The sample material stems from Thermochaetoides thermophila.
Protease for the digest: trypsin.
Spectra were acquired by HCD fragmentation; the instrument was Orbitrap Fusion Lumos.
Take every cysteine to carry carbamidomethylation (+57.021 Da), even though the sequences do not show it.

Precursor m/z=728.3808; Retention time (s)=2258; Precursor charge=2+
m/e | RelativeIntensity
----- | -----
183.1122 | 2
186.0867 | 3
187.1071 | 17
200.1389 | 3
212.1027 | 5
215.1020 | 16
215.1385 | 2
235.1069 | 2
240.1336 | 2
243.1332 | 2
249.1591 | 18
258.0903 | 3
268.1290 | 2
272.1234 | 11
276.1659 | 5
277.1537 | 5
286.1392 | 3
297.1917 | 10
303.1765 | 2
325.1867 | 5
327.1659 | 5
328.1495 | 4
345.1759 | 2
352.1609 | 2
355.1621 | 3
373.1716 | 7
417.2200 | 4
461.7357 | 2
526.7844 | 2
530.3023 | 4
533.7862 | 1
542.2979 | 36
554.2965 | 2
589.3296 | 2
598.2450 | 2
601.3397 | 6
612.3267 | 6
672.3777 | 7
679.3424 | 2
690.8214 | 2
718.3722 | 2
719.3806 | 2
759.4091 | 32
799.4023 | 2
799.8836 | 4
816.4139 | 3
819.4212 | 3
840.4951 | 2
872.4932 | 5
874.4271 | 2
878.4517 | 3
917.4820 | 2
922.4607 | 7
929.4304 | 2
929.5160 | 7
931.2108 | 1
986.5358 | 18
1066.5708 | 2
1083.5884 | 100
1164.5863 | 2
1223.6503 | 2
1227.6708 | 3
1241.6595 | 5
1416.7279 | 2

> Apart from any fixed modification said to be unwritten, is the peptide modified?
No.

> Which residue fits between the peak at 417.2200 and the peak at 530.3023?
The two peaks differ by 113.0823; this matches leucine or isoleucine (L/I), residue mass 113.0841.

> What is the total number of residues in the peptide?
The peptide is 16 residues long.

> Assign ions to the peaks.
303.1765  y3
417.2200  y4
530.3023  y5
601.3397  y6
672.3777  y7
759.4091  y8
872.4932  y9
929.5160  y10
986.5358  y11
1083.5884  y12
542.2979  y12++
1241.6595  y14
215.1020  b2
272.1234  b3
373.1716  b4
1066.5708  y12-NH3
533.7862  y12-NH3++
1223.6503  y14-H2O
612.3267  y14-H2O++
355.1621  b4-H2O
679.3424  b8-H2O
187.1071  a2
345.1759  a4
719.3806  prec-H2O++
212.1027  PGG internal
325.1867  PGGI internal

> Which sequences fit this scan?
1. DVGTPGGISAALNGAR	very high, 99%

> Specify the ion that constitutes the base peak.
The identity of the m/z 1083.5884 peak is y12: the last 12 residues (PGGISAALNGAR), charge 1+.